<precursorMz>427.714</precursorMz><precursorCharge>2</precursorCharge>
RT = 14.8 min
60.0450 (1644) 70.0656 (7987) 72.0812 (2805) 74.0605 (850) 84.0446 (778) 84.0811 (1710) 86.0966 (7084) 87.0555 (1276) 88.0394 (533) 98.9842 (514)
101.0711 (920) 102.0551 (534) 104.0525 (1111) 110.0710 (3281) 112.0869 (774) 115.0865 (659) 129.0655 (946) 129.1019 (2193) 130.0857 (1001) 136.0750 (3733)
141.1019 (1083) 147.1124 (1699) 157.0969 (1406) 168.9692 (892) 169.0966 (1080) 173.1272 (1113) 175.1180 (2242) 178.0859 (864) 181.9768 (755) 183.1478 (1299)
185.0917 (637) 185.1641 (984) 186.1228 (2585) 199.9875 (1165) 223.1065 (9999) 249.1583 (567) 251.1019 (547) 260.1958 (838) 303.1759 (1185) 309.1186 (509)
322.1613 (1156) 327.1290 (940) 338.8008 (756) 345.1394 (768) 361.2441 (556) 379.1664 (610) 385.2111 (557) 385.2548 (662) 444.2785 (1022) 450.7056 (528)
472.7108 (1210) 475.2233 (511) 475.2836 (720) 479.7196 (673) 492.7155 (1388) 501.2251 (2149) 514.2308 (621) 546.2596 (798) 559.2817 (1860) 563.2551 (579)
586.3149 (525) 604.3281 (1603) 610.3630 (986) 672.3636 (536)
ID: SYENTLK, probability 0.99
Chemical formula: C37H59N9O14
Monoisotopic mass: 853.4181 Da
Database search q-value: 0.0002
Source protein: Endoribonuclease L-PSP/chorismate mutase-like domain-containing protein (NITMOv2_2482, A0A0K2GD66)
Protein's organism: Nitrospira moscoviensis
Measured neutral mass: 853.413 Da
Residues the ladder does not order: S1-Y2
Fragment annotation:
60.05 → a1+
74.06 → imm. T
84.04 → imm. E-H2O
84.08 → imm. K-NH3
86.10 → imm. L/I
87.06 → imm. N
102.06 → imm. E
129.10 → y1-H2O+
130.09 → y1-NH3+
136.08 → imm. Y
147.11 → y1+
223.11 → a2+
251.10 → b2+
260.20 → y2+
327.13 → int(ENT-H2O)
345.14 → int(ENT)
361.24 → y3+
475.28 → y4+
586.31 → y5-H2O+
604.33 → y5+

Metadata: Source organism: Nitrospira moscoviensis. Sample details: run type: fraction series; strain: M-1; genome: NZ_CP011801.1; material: cells; medium: NOB mineral salts medium with nitrite; setting: membrane bioreactor, steady state; extract: soluble protein fraction, high pH reversed-phase fractionated; fraction: high pH fraction 2. The proteins were cleaved with trypsin. Data were collected on Q Exactive.